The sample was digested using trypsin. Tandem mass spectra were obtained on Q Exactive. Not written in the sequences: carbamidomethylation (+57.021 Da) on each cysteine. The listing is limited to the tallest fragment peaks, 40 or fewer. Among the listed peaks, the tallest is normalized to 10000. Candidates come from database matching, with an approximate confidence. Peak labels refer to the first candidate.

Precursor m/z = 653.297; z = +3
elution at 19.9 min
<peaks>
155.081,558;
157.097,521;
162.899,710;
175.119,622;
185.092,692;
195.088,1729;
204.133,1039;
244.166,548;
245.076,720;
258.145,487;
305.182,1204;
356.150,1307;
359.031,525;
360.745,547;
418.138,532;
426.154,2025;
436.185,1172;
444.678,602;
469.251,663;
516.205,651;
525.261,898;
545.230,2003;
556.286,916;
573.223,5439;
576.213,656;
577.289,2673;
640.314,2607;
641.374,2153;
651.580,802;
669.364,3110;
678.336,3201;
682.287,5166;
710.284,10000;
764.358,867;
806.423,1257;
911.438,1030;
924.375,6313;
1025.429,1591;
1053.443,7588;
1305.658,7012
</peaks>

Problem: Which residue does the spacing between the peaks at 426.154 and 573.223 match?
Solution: The spacing of 147.069 matches phenylalanine (F), whose residue mass is 147.068.

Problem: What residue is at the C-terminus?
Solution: Lysine, written K.

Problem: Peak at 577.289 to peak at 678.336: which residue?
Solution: Measured gap 101.047 versus residue mass 101.048: a match to threonine (T).

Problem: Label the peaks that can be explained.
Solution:
204.13,y2 +GK
305.18,y3 +T
577.29,y7
678.34,y8 +T
195.09,b2 +HG
426.15,b4 +CA
573.22,b5 +F
710.28,b6 +H
924.38,b8 +VD
682.29,b12-H2O²⁺
545.23,a5
245.08,internal DE

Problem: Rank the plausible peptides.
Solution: HGCAFHVDEVQTGGGTTGK
Probability: 0.99
Apparently also in the isolation window: RSPQSLHQDFTVQCEK/3 at m/z 653.98, with y3 436.19, b4 469.25, b6 669.36, y6 764.36, b7 806.42